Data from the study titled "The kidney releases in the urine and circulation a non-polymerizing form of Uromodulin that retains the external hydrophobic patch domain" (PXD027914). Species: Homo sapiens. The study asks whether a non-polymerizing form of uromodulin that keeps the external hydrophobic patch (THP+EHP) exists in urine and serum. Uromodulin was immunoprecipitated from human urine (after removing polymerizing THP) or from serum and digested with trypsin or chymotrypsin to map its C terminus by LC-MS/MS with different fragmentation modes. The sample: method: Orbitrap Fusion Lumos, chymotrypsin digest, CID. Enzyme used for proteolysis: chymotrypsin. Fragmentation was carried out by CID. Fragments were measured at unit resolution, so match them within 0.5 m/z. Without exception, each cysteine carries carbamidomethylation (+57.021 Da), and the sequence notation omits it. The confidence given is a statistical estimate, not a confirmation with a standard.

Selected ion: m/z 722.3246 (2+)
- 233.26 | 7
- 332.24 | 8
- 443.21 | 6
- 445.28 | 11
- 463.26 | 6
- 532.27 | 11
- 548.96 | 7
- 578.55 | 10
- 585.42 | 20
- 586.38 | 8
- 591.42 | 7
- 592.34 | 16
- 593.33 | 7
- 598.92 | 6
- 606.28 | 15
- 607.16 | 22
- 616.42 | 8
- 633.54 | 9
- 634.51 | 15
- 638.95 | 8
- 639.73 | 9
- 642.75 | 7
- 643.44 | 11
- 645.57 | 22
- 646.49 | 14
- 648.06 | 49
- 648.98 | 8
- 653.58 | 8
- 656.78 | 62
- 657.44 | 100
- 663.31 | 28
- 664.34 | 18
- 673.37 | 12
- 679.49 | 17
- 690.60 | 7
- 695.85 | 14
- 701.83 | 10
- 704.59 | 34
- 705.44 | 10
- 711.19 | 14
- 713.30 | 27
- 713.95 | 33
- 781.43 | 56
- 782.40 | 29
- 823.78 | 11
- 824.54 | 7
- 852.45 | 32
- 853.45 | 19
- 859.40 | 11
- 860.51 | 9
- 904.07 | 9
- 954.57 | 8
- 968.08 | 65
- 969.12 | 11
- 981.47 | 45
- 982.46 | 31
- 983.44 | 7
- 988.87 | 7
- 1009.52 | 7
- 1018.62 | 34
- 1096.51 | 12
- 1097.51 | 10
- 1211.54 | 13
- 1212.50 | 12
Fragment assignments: 233.26 (y2 +TL), 463.26 (y4 +N[Deamidated]D), 592.34 (y5 +E), 663.31 (y6 +A), 859.40 (y8 +PV), 585.42 (b5), 781.43 (b7 +PV), 852.45 (b8 +A), 981.47 (b9 +E), 1096.51 (b10 +N[Deamidated]), 548.96 (b10++), 1211.54 (b11 +D), 606.28 (b11++), 445.28 (y4-H2O), 656.78 (b12++ or y12-H2O++), 713.30 (prec-H2O++), 586.38 (b5 isotope), 593.33 (y5 isotope), 782.40 (b7 isotope), 853.45 (b8 isotope), 982.46 (b9 isotope), 1097.51 (b10 isotope), 1212.50 (b11 isotope)
Top hit: ICSHSPVAEN[Deamidated]DTL (confidence 0.98)
Modified residues: deamidation on N10
Calculated monoisotopic mass: 1442.6348 Da
Precursor error: -0.1 ppm
Intensity explained: 42%
Source protein: Glypican-3 (GPC3, P51654)
Protein's organism: Homo sapiens
Precursor neutral mass: 1442.635 Da